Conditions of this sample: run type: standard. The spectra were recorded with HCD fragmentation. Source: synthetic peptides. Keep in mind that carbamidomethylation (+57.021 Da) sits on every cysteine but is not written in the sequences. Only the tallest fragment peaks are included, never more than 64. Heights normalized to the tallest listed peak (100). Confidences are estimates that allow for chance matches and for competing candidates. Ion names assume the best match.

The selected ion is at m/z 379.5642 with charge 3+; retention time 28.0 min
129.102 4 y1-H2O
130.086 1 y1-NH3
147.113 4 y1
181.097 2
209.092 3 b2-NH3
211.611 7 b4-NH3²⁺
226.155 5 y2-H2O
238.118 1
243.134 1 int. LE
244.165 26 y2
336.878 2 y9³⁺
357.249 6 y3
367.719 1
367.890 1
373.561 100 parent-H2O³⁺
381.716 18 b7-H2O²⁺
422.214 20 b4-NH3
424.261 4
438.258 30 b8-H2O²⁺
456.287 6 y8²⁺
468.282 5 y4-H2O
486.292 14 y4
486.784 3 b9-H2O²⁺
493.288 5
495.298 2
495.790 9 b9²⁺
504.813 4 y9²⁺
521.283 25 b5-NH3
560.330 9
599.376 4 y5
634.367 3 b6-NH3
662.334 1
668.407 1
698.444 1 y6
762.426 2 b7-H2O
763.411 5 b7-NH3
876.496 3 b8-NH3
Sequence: QPGRVLELPK (99%)
Formula: C51H89N15O14; Precursor error: -0.5 ppm; Bonds covered: 8 of 9; Neutral mass: 1135.671 Da